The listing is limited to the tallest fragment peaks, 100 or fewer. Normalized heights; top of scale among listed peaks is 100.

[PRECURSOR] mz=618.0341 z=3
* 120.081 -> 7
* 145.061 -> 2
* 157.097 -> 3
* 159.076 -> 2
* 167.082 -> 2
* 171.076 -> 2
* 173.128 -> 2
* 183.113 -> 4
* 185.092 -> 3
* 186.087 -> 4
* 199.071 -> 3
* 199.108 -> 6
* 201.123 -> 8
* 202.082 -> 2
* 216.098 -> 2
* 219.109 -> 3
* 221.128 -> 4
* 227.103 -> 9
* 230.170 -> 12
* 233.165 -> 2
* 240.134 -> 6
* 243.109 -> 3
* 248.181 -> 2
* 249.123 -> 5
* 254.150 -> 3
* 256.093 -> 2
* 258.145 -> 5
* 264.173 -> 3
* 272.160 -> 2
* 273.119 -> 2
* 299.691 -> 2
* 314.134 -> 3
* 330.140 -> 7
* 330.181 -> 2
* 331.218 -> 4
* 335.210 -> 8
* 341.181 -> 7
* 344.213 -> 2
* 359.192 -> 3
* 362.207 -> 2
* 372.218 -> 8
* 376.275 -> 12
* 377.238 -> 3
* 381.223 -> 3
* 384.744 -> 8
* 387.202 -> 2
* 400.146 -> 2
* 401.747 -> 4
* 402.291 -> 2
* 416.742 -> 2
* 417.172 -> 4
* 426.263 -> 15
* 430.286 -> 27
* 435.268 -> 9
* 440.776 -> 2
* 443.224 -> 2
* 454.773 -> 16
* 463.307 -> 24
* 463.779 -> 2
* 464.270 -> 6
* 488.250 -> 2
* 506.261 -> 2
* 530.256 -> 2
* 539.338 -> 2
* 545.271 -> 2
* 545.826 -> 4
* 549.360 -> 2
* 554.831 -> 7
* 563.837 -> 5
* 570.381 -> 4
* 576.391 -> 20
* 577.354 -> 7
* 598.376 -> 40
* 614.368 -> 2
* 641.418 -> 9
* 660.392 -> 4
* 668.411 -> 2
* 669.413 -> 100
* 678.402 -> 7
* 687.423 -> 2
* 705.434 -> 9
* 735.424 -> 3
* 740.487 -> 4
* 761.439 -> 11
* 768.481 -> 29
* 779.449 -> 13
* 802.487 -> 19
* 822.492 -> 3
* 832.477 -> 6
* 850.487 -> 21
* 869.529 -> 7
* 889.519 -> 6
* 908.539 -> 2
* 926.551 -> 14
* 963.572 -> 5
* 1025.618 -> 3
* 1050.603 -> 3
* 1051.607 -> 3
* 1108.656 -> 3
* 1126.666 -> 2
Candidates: {"(tmt)-FSLTTAISPELSK(tmt)": 0.99}
Formula: C79[13C]8H144N16[15N]2O25; Matched intensity: 33%; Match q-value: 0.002; Order taken from the database: none
Assigned peaks:
* 376.275 = y(1)
* 463.307 = y(2)
* 576.391 = y(3)
* 705.434 = y(4)
* 802.487 = y(5)
* 401.747 = y(5)^2+
* 889.519 = y(6)
* 377.238 = b(1)
* 464.270 = b(2)
* 577.354 = b(3)
* 678.402 = b(4)
* 779.449 = b(5)
* 850.487 = b(6)
* 963.572 = b(7)
* 1050.603 = b(8)
* 687.423 = y(4)-18
* 344.213 = y(4)-18^2+
* 660.392 = b(4)-18
* 761.439 = b(5)-18
* 832.477 = b(6)-18
* 549.360 = a(3)
* 822.492 = a(6)
* 926.551 = prec^2+
* 254.150 = int(AIS-18)
* 272.160 = int(AIS)
* 314.134 = int(SPE)
* 120.081 = immonium F
* 230.170 = cleaved tag
* 1051.607 = b(8) 13C

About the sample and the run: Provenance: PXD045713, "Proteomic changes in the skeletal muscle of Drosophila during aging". In terms of species, the sample is from Drosophila melanogaster. Recorded for this sample: run type: fraction series; strain: w1118; material: thorax (skeletal muscle), male; mixed conditions: age 1 week and 8 weeks; fraction: 9. Peptides were generated by digestion with trypsin. The peptide ions were fragmented by HCD; the mass spectrometer was Orbitrap Fusion.